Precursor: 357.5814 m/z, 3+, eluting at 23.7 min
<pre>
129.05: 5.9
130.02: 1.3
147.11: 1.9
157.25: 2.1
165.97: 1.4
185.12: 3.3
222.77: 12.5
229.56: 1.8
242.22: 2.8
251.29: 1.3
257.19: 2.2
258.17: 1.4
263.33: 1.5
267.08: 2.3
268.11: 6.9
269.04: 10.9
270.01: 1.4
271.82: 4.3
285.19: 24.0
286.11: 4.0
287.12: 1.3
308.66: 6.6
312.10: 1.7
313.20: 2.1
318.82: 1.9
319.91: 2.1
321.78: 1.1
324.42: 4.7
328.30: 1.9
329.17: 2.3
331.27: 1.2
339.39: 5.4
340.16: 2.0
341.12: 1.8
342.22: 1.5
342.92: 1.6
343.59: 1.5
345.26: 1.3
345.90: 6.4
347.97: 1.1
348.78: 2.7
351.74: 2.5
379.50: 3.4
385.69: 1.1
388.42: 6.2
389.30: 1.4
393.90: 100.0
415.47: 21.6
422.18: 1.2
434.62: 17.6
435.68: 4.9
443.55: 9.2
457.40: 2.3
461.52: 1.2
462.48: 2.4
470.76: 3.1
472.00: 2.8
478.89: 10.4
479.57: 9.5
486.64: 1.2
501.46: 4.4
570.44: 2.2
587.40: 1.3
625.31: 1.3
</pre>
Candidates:
1. LKSQILLKK - 0.99
Modified residues: none | Molecular formula: C50H95N13O12 | Error: +0.1 ppm | Bond coverage: 6 of 8 | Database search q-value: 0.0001 | Neutral mass: 1069.722 Da | Order taken from the database: L7-K9
Peak labels: 415.47 y7++ | 479.57 y8++ | 388.42 y3 | 501.46 y4 | 242.22 b2 | 457.40 b4 | 329.17 b3 | 570.44 b5 | 389.30 y3 isotope

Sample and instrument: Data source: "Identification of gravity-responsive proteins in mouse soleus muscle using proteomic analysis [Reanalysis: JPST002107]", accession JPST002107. The sample analysed here came from Mus musculus. Cleaved with trypsin. Recorded with CID fragmentation (instrument: LTQ Orbitrap Elite). Fragment tolerance: 0.5 m/z.